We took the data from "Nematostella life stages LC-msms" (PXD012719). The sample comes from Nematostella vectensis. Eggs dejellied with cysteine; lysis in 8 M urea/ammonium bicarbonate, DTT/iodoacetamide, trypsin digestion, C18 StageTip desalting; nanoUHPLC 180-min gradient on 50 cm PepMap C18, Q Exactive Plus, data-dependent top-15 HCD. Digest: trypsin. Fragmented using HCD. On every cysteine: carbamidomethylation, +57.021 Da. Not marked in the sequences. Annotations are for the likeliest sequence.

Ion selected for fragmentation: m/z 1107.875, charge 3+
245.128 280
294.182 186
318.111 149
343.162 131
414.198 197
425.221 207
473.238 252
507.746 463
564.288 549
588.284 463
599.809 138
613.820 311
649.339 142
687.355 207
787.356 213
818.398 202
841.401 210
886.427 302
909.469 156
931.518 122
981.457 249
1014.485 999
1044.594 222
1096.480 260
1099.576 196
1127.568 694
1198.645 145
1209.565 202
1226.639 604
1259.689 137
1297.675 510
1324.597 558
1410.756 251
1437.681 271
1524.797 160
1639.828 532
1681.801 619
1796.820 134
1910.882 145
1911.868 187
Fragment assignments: 294.182 y2 +FK, 425.221 y3 +M, 588.284 y4 +Y, 687.355 y5 +V, 818.398 y6 +M, 981.457 y7 +Y, 1096.480 y8 +D, 1209.565 y9 +L, 1324.597 y10 +D, 1437.681 y11 +I, 1681.801 y13 +PF, 841.401 y13^2, 1796.820 y14 +D, 1910.882 y15 +N, 787.356 b7, 886.427 b8 +V, 1014.485 b9 +Q, 507.746 b9^2, 1127.568 b10 +I, 564.288 b10^2, 1226.639 b11 +V, 613.820 b11^2, 1297.675 b12 +A, 649.339 b12^2, 1410.756 b13 +I, 1524.797 b14 +N, 1639.828 b15 +D, 1099.576 a10, 1198.645 a11, 245.128 int. PF, 343.162 int. DVQ, 414.198 int. AIND, 473.238 int. DPFI
Best candidate: ASLERDDVQIVAINDPFIDLDYMVYMFK selected as M+1
Estimated confidence: 0.90
Alternative assignments: nothing close
PTMs: none
Formula: C151H230N34O46S2
Calculated monoisotopic mass: 3319.6145 Da
Bonds covered: 19 of 27
Source protein: Glyceraldehyde-3-phosphate dehydrogenase (NEMVEDRAFT_v1g243086, A7S5Y2)
Taxon: Nematostella vectensis
Measured neutral mass: 3320.603 Da (M+1 peak)